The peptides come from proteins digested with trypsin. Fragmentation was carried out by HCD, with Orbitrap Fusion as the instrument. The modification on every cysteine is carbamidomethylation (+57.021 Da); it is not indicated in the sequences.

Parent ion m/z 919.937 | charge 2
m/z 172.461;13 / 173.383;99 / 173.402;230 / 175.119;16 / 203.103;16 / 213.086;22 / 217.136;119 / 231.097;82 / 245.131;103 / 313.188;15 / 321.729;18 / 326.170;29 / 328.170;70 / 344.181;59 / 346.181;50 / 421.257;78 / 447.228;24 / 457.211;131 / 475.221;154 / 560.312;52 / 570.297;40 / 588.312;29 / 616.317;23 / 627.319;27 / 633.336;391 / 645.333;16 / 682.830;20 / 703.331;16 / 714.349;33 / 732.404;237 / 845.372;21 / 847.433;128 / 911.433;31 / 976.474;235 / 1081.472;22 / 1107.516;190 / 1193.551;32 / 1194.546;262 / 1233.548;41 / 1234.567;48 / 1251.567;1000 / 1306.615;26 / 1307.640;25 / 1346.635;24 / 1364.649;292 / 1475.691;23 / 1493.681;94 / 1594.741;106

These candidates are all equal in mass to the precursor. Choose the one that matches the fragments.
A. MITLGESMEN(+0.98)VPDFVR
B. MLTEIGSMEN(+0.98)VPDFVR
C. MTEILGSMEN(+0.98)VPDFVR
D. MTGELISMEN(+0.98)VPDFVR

Choice B (MLTEIGSMEN(+0.98)VPDFVR). Matched b and y fragment ions: 13 for A, 18 for B, 14 for C and 10 for D.

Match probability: 99%
Matched peaks: 1251.567 y(11); 633.336 y(5); 1364.649 y(12); 1194.546 y(10); 732.404 y(6); 976.474 y(8); 1107.516 y(9); 475.221 b(4); 457.211 b(4)-H2O; 847.433 y(7); 217.136 a(2); 1594.741 y(14); 245.131 b(2); 1493.681 y(13); 231.097 internal TE; 421.257 y(3); 328.170 b(3)-H2O; 344.181 internal LTE; 560.312 a(5); 346.181 b(3); 1233.548 y(11)-H2O; 570.297 b(5)-H2O; 714.349 b(7)-H2O; 911.433 p-NH3++; 588.312 b(5); 326.170 internal LTE-H2O; 627.319 b(6)-H2O; 1346.635 y(12)-H2O; 447.228 a(4); 616.317 y(5)-NH3; 1475.691 y(13)-H2O; 213.086 internal PD; 682.830 y(12)++; 203.103 internal TE-CO; 645.333 b(6); 175.119 y(1)